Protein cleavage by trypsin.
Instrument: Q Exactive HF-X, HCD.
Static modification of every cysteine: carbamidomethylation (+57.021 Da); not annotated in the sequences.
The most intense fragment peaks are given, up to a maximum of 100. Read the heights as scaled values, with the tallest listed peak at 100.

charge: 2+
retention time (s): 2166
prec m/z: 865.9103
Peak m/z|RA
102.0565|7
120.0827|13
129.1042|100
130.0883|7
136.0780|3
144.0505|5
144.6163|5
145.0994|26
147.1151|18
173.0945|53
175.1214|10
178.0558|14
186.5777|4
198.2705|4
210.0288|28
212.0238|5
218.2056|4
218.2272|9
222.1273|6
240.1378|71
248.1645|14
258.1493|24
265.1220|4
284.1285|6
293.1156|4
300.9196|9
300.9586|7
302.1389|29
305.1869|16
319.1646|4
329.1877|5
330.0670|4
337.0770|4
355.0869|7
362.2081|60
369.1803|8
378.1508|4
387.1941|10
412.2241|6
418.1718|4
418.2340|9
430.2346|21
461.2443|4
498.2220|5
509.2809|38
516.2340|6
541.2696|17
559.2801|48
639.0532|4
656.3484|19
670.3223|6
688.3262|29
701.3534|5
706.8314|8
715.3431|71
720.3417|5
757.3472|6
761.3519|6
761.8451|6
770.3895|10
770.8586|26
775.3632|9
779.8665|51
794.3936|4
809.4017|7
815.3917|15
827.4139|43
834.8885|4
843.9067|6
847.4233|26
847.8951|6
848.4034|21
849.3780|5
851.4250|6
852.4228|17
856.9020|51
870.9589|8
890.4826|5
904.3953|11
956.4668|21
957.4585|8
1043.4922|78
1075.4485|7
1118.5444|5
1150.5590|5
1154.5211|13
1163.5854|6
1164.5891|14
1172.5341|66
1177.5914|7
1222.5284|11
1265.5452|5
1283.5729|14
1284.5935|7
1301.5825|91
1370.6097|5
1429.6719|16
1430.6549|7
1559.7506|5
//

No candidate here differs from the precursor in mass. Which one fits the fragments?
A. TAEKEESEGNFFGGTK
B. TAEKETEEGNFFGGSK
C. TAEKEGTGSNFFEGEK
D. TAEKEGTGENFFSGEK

Option A: TAEKEESEGNFFGGTK. b and y ions with a match: 21 for A, 10 for B, 10 for C and 10 for D.

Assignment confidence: secure
Fragment assignments: {"147.1151": "y(1)", "248.1645": "y(2)", "305.1869": "y(3)", "362.2081": "y(4)", "509.2809": "y(5)", "656.3484": "y(6)", "770.3895": "y(7)", "827.4139": "y(8)", "956.4668": "y(9)", "1043.4922": "y(10)", "1172.5341": "y(11)", "1301.5825": "y(12)", "1429.6719": "y(13)", "715.3431": "y(13)²⁺", "779.8665": "y(14)²⁺", "815.3917": "y(15)²⁺", "173.0945": "b(2)", "302.1389": "b(3)", "430.2346": "b(4)", "559.2801": "b(5)", "688.3262": "b(6)", "775.3632": "b(7)", "904.3953": "b(8)", "1222.5284": "b(11)", "129.1042": "y(1)-H2O", "130.0883": "y(1)-NH3", "809.4017": "y(8)-H2O", "1154.5211": "y(11)-H2O", "1283.5729": "y(12)-H2O", "706.8314": "y(13)-NH3²⁺", "770.8586": "y(14)-H2O²⁺", "284.1285": "b(3)-H2O", "412.2241": "b(4)-H2O", "541.2696": "b(5)-H2O", "670.3223": "b(6)-H2O", "757.3472": "b(7)-H2O", "145.0994": "a(2)", "856.9020": "precursor-H2O²⁺", "240.1378": "internal EK-H2O", "258.1493": "internal EK", "329.1877": "internal AEK", "369.1803": "internal EKE-H2O", "387.1941": "internal EKE", "516.2340": "internal EKEE", "102.0565": "immonium E", "120.0827": "immonium F"}